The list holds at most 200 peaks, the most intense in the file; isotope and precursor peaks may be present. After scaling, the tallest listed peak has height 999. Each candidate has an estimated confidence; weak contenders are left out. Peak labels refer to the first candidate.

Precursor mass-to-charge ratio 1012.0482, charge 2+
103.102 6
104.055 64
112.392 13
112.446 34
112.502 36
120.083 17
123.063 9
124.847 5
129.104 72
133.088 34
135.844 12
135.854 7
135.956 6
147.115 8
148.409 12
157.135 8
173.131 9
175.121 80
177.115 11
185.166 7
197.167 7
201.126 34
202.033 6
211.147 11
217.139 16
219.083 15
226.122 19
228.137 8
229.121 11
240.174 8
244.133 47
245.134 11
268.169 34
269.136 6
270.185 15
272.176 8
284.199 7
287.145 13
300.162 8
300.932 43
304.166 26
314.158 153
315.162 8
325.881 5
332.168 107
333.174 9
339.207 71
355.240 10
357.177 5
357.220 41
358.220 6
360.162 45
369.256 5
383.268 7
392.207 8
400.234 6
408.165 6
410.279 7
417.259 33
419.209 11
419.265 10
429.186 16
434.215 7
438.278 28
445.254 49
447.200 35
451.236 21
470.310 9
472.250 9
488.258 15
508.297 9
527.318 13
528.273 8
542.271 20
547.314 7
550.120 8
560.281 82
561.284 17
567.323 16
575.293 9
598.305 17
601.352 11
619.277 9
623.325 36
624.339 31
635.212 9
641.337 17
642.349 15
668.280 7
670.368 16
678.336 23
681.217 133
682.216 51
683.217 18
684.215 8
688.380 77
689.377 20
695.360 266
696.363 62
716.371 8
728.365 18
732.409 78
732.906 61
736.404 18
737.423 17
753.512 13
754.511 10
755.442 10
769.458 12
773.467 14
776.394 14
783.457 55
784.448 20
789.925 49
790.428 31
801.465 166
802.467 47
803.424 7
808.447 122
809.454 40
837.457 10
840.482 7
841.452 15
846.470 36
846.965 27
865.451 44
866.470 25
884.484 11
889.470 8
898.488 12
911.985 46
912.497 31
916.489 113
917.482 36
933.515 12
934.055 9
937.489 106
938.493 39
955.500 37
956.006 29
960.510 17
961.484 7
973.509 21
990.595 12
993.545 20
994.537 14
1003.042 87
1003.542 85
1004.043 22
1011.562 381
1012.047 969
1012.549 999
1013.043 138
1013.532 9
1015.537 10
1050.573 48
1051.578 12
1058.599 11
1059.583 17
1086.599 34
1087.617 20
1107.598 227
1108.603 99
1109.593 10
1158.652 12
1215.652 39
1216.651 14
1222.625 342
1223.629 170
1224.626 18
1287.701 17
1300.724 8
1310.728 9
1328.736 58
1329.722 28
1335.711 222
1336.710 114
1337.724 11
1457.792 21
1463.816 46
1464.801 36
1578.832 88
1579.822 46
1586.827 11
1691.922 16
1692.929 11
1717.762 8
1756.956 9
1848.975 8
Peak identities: 175.121 [y1] | 304.166 [y2] | 451.236 [y3] | 598.305 [y4] | 695.360 [y5] | 808.447 [y6] | 937.489 [y7] | 1050.573 [y8] | 1107.598 [y9] | 1222.625 [y10] | 1335.711 [y11] | 1463.816 [y12] | 732.409 [y12²⁺] | 1578.832 [y13] | 789.925 [y13²⁺] | 1691.922 [y14] | 846.470 [y14²⁺] | 911.985 [y15²⁺] | 955.500 [y16²⁺] | 201.126 [b2] | 332.168 [b3] | 445.254 [b4] | 560.281 [b5] | 688.380 [b6] | 801.465 [b7] | 916.489 [b8] | 973.509 [b9] | 1086.599 [b10] | 1215.652 [b11] | 1328.736 [b12] | 1848.975 [b16] | 678.336 [y5-NH3] | 837.457 [y14-H2O²⁺] | 314.158 [b3-H2O] | 542.271 [b5-H2O] | 670.368 [b6-H2O] | 783.457 [b7-H2O] | 898.488 [b8-H2O] | 1310.728 [b12-H2O] | 173.131 [a2] | 417.259 [a4] | 773.467 [a7] | 1058.599 [a10] | 1003.042 [prec-H2O²⁺] | 1012.047 [prec²⁺] | 211.147 [LP internal] | 217.139 [ML-CO internal] | 219.083 [SM internal] | 229.121 [LD internal] | 244.133 [DK internal] | 245.134 [ML internal] | 357.220 [LDK internal] | 358.220 [LPF internal] | 360.162 [MLD internal] | 447.200 [SMLD internal] | 488.258 [MLDK internal] | 104.055 [imm. M] | 120.083 [imm. F] | 315.162 [b3-H2O isotope] | 333.174 [b3 isotope] | 561.284 [b5 isotope] | 689.377 [b6 isotope] | 696.363 [y5 isotope] | 732.906 [y12²⁺ isotope] | 790.428 [y13²⁺ isotope] | 802.467 [b7 isotope] | 809.454 [y6 isotope] | 846.965 [y14²⁺ isotope] | 938.493 [y7 isotope] | 956.006 [y16²⁺ isotope] | 1003.542 [prec-H2O²⁺ isotope] | 1004.043 [prec-H2O²⁺ 2nd isotope] | 1012.549 [prec²⁺ isotope] | 1013.043 [prec²⁺ 2nd isotope] | 1051.578 [y8 isotope] | 1108.603 [y9 isotope] | 1216.651 [b11 isotope] | 1223.629 [y10 isotope] | 1224.626 [y10 2nd isotope] | 1336.710 [y11 isotope] | 1337.724 [y11 2nd isotope] | 1692.929 [y14 isotope]
Peptide candidates:
1) LSMLDKIDGLELPFFER (confidence 0.99)
Formula: C93H147N21O27S
Monoisotopic mass: 2022.0496 Da
Intensity explained: 75%
Bonds covered: 16 of 16
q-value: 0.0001
Organism: Carnobacterium divergens
Residues whose order the peaks leave open: none

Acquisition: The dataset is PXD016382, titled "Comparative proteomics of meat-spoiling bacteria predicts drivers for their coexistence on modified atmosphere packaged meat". Experimental condition: material: bacterial cells; medium: meat simulation medium; time: exponential growth phase. Protease used: trypsin. Fragmentation by HCD; spectra measured on Q Exactive HF-X.